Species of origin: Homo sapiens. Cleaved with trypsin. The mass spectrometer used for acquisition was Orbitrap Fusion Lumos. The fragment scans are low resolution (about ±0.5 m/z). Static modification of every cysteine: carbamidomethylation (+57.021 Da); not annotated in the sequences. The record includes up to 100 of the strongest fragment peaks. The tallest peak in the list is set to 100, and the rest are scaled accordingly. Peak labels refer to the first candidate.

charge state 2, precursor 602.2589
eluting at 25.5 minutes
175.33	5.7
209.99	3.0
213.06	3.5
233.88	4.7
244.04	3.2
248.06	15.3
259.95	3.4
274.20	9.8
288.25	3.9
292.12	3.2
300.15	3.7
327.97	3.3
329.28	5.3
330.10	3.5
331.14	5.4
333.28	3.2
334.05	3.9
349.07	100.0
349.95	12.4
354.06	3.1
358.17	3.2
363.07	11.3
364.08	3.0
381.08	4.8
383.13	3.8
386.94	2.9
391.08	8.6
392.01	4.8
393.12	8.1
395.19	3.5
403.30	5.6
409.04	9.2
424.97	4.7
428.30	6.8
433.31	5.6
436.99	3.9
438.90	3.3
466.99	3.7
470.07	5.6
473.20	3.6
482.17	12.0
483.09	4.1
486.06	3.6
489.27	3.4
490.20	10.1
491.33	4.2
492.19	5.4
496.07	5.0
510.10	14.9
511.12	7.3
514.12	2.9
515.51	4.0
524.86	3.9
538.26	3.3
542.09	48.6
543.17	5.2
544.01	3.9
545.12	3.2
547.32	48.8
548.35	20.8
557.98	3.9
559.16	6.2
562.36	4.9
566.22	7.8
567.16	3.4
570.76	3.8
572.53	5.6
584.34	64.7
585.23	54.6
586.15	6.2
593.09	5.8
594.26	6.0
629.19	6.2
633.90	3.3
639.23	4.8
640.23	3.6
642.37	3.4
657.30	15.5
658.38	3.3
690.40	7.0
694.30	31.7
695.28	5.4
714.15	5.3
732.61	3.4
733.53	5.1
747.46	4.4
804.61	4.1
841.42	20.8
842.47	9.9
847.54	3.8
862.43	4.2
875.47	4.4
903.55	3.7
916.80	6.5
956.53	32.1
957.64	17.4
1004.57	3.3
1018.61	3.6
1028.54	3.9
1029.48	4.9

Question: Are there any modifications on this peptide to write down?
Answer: No modification to report.

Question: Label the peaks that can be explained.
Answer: 274.20 = y(2) +VR, 403.30 = y(3) +E, 490.20 = y(4) +S, 547.32 = y(5) +G, 694.30 = y(6) +F, 841.42 = y(7) +F, 956.53 = y(8) +D, 248.06 = b(2) +SC, 363.07 = b(3) +D, 510.10 = b(4) +F, 657.30 = b(5) +F, 714.15 = b(6) +G, 1029.48 = b(9) +SEV, 473.20 = y(4)-NH3, 492.19 = b(4)-H2O, 639.23 = b(5)-H2O, 482.17 = a(4), 364.08 = b(3) iso1, 491.33 = y(4) iso1, 548.35 = y(5) iso1, 658.38 = b(5) iso1, 695.28 = y(6) iso1, 842.47 = y(7) iso1, 957.64 = y(8) iso1

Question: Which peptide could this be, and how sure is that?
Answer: SCDFFGSEVR, firm

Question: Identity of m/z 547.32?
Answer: That peak, m/z 547.32, is y(5): the last 5 residues (GSEVR), charge 1+.

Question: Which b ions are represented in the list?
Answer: b2, b3, b4, b5, b6 and b9.

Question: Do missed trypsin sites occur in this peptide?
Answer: None.